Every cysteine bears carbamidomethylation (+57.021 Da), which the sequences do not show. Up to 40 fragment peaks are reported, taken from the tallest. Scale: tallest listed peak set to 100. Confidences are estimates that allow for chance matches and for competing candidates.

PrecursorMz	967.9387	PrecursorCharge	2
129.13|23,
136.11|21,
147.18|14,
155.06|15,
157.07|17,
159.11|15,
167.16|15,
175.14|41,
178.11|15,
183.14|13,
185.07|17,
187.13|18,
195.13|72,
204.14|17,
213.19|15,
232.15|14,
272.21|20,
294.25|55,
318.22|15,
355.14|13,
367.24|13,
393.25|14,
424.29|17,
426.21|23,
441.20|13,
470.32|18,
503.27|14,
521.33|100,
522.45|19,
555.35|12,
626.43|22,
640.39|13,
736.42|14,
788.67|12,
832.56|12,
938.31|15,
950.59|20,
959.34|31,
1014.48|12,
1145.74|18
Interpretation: GHVFNALGDCLDDPGYGK 99%
Chemical formula: C84H123N23O28S
Monoisotopic mass: 1933.8629 Da
Precursor error: -0.0 ppm
Matched intensity: 57%
Backbone bonds with an ion: 10 of 17
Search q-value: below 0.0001
Protein match: ATP synthase subunit beta (atpD, A0R200)
Location: 96-113
Organism: Mycolicibacterium smegmatis
Order not fixed by the main ion series: G1-H2, L7-D13
Ions assigned:
129.13|23 [y1-H2O],
136.11|21 [immonium Y],
147.18|14 [y1],
155.06|15 [?],
157.07|17 [?],
159.11|15 [?],
167.16|15 [a2],
175.14|41 [?],
178.11|15 [b2-NH3],
183.14|13 [?],
185.07|17 [?],
187.13|18 [y2-NH3],
195.13|72 [b2],
204.14|17 [y2],
213.19|15 [?],
232.15|14 [?],
272.21|20 [?],
294.25|55 [b3],
318.22|15 [?],
355.14|13 [?],
367.24|13 [y3],
393.25|14 [?],
424.29|17 [y4],
426.21|23 [?],
441.20|13 [b4],
470.32|18 [?],
503.27|14 [y5-H2O],
521.33|100 [y5],
522.45|19 [y5 13C],
555.35|12 [b5],
626.43|22 [b6],
640.39|13 [?],
736.42|14 [?],
788.67|12 [?],
832.56|12 [?],
938.31|15 [?],
950.59|20 [?],
959.34|31 [parent-H2O++],
1014.48|12 [?],
1145.74|18 [?]

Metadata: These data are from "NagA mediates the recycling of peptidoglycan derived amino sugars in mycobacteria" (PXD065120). Source organism: Mycolicibacterium smegmatis. Sample details: material: whole cells; medium: Middlebrook 7H9; time: mid-exponential phase (OD600 0.8); genotype: wild type. The protease used was trypsin. The spectra were recorded on Orbitrap Fusion. The fragment scans are low resolution (about ±0.5 m/z).